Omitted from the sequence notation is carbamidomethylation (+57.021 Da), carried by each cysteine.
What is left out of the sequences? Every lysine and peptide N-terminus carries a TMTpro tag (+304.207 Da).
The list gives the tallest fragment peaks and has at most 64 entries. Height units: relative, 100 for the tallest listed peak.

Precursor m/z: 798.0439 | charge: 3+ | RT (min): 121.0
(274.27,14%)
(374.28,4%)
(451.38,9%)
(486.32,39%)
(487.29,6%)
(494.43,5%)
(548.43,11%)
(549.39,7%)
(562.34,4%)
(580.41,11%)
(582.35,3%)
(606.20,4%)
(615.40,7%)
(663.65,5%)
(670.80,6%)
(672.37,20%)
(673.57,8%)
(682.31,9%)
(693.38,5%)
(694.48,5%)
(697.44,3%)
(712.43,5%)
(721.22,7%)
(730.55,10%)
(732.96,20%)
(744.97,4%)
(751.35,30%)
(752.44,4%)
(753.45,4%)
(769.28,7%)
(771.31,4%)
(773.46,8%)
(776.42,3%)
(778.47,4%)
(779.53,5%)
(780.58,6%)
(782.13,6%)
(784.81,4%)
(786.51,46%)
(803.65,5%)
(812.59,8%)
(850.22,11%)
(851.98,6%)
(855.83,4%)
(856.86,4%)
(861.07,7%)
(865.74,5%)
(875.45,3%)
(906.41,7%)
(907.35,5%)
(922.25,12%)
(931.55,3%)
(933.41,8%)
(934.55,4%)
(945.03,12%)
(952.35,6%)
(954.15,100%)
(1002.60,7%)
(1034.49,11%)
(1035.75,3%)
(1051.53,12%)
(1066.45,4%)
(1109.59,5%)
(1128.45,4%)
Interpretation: S[Phospho]PLSPFDTETFNWPDVR (0.98)
Modifications: phosphorylation on S1 | Formula: C100[13C]7H156N23[15N]2O35P | Error: -0.4 ppm | Intensity explained: 59% | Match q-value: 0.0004 | Protein match: Pleckstrin homology domain-containing family G member 3 (Plekhg3, Q4VAC9) | Location: 1155-1171 | Protein's organism: Mus musculus
Peak assignments:
- 274.27: y_2+
- 486.32: y_4+
- 672.37: y_5+
- 786.51: y_6+
- 933.41: y_7+
- 1034.49: y_8+
- 582.35: y_9++
- 812.59: y_13++
- 682.31: b_3+
- 1128.45: b_7+
- 615.40: b_8++
- 730.55: b_10++
- 861.07: b_12++
- 954.15: b_13++
- 1002.60: b_14++
- 1109.59: b_16++
- 751.35: b_4-H2O+
- 945.03: b_13-H2O++
- 487.29: y_4+ isotope
- 673.57: y_5+ isotope
- 752.44: b_4-H2O+ isotope
- 934.55: y_7+ isotope

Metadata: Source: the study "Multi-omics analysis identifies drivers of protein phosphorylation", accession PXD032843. The origin of the sample is Mus musculus. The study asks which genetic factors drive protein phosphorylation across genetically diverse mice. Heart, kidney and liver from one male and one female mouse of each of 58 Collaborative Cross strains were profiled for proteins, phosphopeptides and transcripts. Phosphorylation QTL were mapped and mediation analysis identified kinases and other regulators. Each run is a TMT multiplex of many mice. Sample conditions: strain: Collaborative Cross strains (mixed in multiplex); material: kidney; treatment: fasted 6 hours; extract: Fe-NTA phosphopeptide enrichment; multiplexed samples: male and female mice of 58 Collaborative Cross strains plus pooled reference. The enzyme used for digestion was trypsin. How were the ions fragmented? By CID. MS2 resolution: low (0.5 m/z tolerance).